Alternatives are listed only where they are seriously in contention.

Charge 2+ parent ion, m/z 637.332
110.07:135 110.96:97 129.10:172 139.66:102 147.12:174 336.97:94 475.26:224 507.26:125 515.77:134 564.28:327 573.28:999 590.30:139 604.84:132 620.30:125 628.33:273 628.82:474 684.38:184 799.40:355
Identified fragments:
- 147.12: y1 +K
- 475.26: y4 +GRD
- 590.30: y5 +D
- 684.38: b6
- 799.40: b7 +D
- 564.28: b10(2+) +GRD
- 129.10: y1-18
- 628.33: precursor-18(2+)
- 628.82: precursor-17(2+)
ID: RELGIDDGRDK (probable)
Modified residues: none | Species: Saccharomyces cerevisiae | Measured neutral mass: 1272.649 Da | Residues whose order the peaks leave open: R1-D6, G8-D10

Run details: Organism: Saccharomyces cerevisiae. Sample conditions: material: mitochondria; genotype: fmp40 deletion; method: Orbitrap Exploris 480, DDA positive mode. The enzyme used for digestion was trypsin. Acquired with HCD fragmentation.